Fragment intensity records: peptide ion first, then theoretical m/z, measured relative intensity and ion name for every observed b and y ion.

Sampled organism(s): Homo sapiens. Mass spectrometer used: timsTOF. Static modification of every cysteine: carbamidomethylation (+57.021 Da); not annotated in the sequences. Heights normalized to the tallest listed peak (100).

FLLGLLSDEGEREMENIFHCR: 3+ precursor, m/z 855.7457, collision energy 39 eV
1153.04 100.0 y(19)++
261.16 85.4 b(2)
366.68 82.6 y(5)++
853.87 79.6 y(13)++
472.21 68.0 y(3)
1011.44 68.0 y(16)++
374.24 57.6 b(3)
1209.58 55.2 y(20)++
911.39 54.6 y(14)++
917.44 50.6 b(16)++
1067.99 47.7 y(17)++
1096.50 47.1 y(18)++
544.35 46.5 b(5)
789.35 43.6 y(12)++
1047.51 41.9 b(18)++
657.43 41.3 b(6)
988.53 39.5 b(9)
619.28 32.6 y(4)
1106.49 32.0 y(8)
1174.60 30.8 b(11)
859.49 25.6 b(8)
954.90 25.6 y(15)++
431.27 22.1 b(4)
744.47 21.5 b(7)
846.40 20.9 y(6)
975.45 17.4 y(7)
860.42 15.1 b(15)++

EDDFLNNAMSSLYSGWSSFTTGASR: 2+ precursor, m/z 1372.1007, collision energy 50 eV
592.30 100.0 y(6)
1693.78 98.9 y(16)
848.34 97.8 b(7)
390.21 78.9 y(4)
333.19 75.5 y(3)
1243.57 71.1 y(12)
1156.54 70.0 y(11)
620.26 68.9 b(5)
919.38 67.8 b(8)
739.37 64.5 y(7)
1099.52 61.1 y(10)
734.30 56.7 b(6)
913.44 50.0 y(9)
1406.63 48.9 y(13)
1137.45 46.7 b(10)
507.17 36.7 b(4)
1606.75 36.7 y(15)
826.41 34.4 y(8)

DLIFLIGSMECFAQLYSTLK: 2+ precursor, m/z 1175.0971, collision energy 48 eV
715.44 100.0 b(6)
489.27 82.1 b(4)
611.34 72.3 y(5)
859.49 72.3 b(8)
1279.61 50.9 b(11)
1230.62 50.0 y(10)
602.35 41.1 b(5)
772.46 41.1 b(7)
1359.66 32.2 y(11)
923.52 24.1 y(8)